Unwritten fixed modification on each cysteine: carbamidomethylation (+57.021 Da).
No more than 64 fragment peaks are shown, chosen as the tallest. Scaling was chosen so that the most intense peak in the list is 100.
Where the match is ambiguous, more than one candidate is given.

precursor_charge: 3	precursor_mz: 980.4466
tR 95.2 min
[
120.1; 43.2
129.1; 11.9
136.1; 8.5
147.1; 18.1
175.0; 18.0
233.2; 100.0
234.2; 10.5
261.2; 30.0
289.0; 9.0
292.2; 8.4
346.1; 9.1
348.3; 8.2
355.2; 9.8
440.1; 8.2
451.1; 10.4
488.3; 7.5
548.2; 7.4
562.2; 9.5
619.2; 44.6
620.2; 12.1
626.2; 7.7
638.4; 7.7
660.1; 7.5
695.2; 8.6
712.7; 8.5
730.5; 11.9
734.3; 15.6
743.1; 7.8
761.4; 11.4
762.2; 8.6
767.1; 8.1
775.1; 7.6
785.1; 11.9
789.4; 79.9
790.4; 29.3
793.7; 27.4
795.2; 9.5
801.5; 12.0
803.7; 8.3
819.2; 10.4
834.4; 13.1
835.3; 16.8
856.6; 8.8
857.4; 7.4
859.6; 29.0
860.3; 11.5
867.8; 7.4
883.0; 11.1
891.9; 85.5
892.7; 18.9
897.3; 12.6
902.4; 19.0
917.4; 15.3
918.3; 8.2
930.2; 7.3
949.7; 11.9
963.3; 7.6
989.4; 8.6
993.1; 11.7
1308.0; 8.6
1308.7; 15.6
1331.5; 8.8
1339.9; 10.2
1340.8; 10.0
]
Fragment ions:
175.0	y_1
289.0	y_2
562.2	y_4
619.2	y_5
734.3	y_6
835.3	y_7
793.7	y_13++
891.9	y_15++
949.7	y_16++
993.1	y_17++
1339.9	y_24++
261.2	b_2
348.3	b_3
834.4	y_14-H2O++
883.0	y_15-H2O++
233.2	a_2
120.1	Imm-F
136.1	Imm-Y
620.2	y_5 13C
Proposed sequence: FISSNGSDFSDPVYKEIAM[Oxidation]TN[Deamidated]GCINR, 0.95
Modifications: oxidation on M19 and deamidation on N21 | Precursor mass error: +2.3 ppm | Cleavages seen: 12 of 25 | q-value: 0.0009 | Observed mass: 2938.318 Da | Order not fixed by the main ion series: F1-I2, S4-F9, P12-V13, Y14-M19, C23-I24

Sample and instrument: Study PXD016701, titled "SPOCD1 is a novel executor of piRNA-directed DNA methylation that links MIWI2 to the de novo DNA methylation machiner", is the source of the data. organism=Mus musculus. The sample: material: foetal testis; time: embryonic day 16.5; genotype: wild type; treatment: benzonase; extract: anti-HA immunoprecipitation. Digest: trypsin. Instrument: Orbitrap Fusion Lumos, HCD. Fragment masses are of low resolution, good to about 0.5 m/z.